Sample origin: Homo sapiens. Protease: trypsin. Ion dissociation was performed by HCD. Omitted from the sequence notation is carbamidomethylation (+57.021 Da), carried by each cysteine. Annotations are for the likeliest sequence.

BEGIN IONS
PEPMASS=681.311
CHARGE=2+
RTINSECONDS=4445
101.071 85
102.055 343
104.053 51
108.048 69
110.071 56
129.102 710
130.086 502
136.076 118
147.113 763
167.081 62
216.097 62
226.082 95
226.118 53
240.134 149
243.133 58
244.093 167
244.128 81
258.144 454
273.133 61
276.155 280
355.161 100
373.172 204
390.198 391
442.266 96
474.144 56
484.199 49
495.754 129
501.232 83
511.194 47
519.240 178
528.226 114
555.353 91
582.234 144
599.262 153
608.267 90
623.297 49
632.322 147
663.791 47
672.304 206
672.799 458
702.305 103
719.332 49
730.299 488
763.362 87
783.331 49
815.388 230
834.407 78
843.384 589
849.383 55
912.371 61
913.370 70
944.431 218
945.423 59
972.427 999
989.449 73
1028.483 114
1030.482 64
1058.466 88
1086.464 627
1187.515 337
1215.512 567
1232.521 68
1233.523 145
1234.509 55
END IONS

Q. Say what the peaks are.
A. y1+ = 147.113 | y2+ = 276.155 | y3+ = 390.198 | y4+ = 519.240 | y5+ = 632.322 | y6+ = 763.362 | y7+ = 834.407 | y8++ = 495.754 | b4+ = 528.226 | b5+ = 599.262 | b6+ = 730.299 | b7+ = 843.384 | b8+ = 972.427 | b9+ = 1086.464 | b10+ = 1215.512 | b10++ = 608.267 | y1-H2O+ = 129.102 | y1-NH3+ = 130.086 | y2-H2O+ = 258.144 | y3-NH3+ = 373.172 | y4-H2O+ = 501.232 | b4-NH3+ = 511.194 | b5-NH3+ = 582.234 | a6+ = 702.305 | a7+ = 815.388 | a8+ = 944.431 | a10+ = 1187.515 | prec-H2O++ = 672.304 | prec-NH3++ = 672.799 | int. EN-CO = 216.097 | int. EN-H2O = 226.082 | int. LE = 243.133 | int. EN = 244.093 | immonium Q = 101.071 | immonium E = 102.055 | immonium M = 104.053

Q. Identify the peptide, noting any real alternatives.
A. (pyro)-QMERAMLENEK
Conf.: secure
Further peaks fit a co-eluting peptide: KDVVIQDDDVECTM(ox)VEK [z=3] - b2+ = 244.128 | b4+ = 442.266 | b5+ = 555.353 | y6+ = 783.331 | b9+ = 1028.483